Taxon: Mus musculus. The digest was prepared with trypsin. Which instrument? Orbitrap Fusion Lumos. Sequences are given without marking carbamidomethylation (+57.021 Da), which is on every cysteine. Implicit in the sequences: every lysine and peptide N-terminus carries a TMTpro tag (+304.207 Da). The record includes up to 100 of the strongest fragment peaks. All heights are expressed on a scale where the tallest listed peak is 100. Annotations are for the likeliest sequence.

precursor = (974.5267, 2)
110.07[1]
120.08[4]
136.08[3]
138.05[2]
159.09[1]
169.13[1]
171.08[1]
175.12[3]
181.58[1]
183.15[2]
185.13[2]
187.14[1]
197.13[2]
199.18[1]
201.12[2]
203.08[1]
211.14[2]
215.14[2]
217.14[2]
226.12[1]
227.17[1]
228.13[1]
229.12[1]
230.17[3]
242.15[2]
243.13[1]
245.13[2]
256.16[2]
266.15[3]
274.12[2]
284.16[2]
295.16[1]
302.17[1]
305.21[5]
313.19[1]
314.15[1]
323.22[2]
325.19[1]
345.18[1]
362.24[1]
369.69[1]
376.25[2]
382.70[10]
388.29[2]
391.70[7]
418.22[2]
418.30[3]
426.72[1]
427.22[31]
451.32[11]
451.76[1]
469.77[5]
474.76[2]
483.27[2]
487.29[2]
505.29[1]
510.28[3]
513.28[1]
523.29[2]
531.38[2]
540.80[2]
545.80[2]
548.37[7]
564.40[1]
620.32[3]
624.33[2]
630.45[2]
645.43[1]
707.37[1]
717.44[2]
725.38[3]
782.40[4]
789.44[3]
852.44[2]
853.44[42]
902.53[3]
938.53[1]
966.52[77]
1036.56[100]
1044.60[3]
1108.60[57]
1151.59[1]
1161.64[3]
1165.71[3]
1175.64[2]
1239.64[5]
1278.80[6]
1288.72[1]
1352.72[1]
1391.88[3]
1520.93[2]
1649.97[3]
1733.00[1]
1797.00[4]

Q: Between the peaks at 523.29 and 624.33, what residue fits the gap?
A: The peaks are 101.04 apart, matching threonine (T) with residue mass 101.05.

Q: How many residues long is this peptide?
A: Peptide length = 16 residues.

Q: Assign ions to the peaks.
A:
136.08 Y immonium
242.15 internal GAI
256.16 internal AIA
274.12 internal AAM
284.16 internal LST-H2O
295.16 y(2)
302.17 internal LST
305.21 cleaved tag
313.19 internal GAIA
376.25 b(1)
523.29 b(2)
624.33 b(3)
707.37 b(4)-H2O
725.38 b(4)
782.40 b(5)
789.44 b(6)-CH4SO
853.44 b(6)
902.53 b(7)-CH4SO
938.53 a(7)
966.52 b(7)
1044.60 b(9)-CH4SO
1108.60 b(9)
1175.64 b(10)-CH4SO
1239.64 b(10)
1288.72 b(11)-CH4SO
1352.72 b(11)

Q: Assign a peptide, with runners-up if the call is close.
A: AM[Oxidation]TTGAIAAMLSTILY [99%]